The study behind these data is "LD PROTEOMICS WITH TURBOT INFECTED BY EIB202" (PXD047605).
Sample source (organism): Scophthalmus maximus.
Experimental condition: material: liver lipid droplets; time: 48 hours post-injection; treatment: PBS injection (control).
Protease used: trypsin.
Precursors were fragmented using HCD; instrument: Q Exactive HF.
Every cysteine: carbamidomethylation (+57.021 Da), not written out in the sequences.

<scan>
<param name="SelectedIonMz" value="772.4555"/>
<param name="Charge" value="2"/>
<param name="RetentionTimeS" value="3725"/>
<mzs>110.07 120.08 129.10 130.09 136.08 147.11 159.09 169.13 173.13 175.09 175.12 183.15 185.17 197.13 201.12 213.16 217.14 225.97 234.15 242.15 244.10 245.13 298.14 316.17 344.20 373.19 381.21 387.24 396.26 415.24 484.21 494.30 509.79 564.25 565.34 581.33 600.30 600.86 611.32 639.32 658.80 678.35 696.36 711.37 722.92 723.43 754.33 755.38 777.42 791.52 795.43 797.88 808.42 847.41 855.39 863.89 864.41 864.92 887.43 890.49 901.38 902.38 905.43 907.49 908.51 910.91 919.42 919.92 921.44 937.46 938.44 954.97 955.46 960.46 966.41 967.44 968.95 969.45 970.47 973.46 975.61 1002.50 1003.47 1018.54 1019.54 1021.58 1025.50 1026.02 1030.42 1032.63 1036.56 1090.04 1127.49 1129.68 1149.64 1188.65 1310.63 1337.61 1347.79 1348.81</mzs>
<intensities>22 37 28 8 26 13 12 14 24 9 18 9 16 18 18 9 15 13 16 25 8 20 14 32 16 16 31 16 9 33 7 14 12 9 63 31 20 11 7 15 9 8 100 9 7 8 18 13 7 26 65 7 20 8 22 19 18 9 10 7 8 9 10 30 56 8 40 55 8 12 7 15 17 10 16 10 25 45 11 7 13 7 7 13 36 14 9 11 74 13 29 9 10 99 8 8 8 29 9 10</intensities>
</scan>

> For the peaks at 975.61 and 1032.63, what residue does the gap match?
The residue matching the gap of 57.02 is glycine (G), residue mass 57.02.

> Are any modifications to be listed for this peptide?
No, none to report.

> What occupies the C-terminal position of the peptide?
R, that is, arginine.

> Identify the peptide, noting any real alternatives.
VPFAPGPSPPPLLVR
Assignment confidence: 0.99
Competing matches: -

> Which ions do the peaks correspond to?
120.08 Imm-F
169.13 a2
175.12 y1
197.13 b2
344.20 b3
387.24 a4
396.26 y7^2
415.24 b4
565.34 y11^2
600.86 y12^2
722.92 y14^2
723.43 y14^2 13C
791.52 y7
975.61 y9
1032.63 y10
1129.68 y11
1347.79 y13

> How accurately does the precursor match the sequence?
The error is +2.7 ppm relative to the theoretical m/z of 772.4534.

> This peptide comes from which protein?
GYF domain-containing protein (F2P81_009585, A0A6A4T7Q5), residues 530 to 544 (other genes whose proteins hold it: 1).